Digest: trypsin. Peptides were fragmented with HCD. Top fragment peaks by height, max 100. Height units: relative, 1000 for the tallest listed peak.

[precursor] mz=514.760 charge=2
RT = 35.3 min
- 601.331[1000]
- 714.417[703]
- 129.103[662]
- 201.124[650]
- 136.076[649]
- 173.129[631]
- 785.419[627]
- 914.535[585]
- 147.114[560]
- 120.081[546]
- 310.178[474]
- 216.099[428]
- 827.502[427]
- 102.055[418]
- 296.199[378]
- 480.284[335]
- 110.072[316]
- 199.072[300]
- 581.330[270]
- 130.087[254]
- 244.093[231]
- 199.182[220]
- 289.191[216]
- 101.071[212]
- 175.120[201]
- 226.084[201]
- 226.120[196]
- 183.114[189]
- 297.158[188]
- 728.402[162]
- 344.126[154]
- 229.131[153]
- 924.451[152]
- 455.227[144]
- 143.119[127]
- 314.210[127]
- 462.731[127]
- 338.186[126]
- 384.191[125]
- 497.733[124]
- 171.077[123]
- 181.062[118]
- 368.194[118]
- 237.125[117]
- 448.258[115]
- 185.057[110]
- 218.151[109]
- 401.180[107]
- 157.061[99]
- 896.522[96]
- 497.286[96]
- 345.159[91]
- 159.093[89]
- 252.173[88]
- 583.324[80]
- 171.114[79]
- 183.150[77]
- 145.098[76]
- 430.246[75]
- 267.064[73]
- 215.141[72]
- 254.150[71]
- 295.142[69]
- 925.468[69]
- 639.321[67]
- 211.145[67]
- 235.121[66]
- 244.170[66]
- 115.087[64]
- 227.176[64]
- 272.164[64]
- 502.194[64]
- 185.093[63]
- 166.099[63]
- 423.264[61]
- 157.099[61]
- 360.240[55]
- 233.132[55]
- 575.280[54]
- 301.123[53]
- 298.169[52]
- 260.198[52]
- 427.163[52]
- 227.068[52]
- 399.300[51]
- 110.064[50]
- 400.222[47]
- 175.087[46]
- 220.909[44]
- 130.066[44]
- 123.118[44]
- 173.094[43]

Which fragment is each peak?
147.114: y1; 310.178: y2; 423.264: y3; 480.284: y4; 581.330: y5; 728.402: y6; 785.419: y7; 244.093: b2; 129.103: y1-H2O; 130.087: y1-NH3; 226.084: b2-H2O; 227.068: b2-NH3; 216.099: a2; 254.150: int TGL-H2O; 272.164: int TGL; 102.055: Imm-E; 120.081: Imm-F; 136.076: Imm-Y

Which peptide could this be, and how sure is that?
NEGFTGLYK
Match probability: 0.99

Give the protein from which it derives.
Mitochondrial pyrimidine nucleotide transporter RIM2 (RIM2, P38127), residues 229 to 237.

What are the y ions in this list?
y1, y2, y3, y4, y5, y6 and y7.

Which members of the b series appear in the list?
b2.

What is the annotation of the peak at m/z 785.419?
Peak at m/z 785.419, assigned y7: the last 7 residues (GFTGLYK), charge 1+.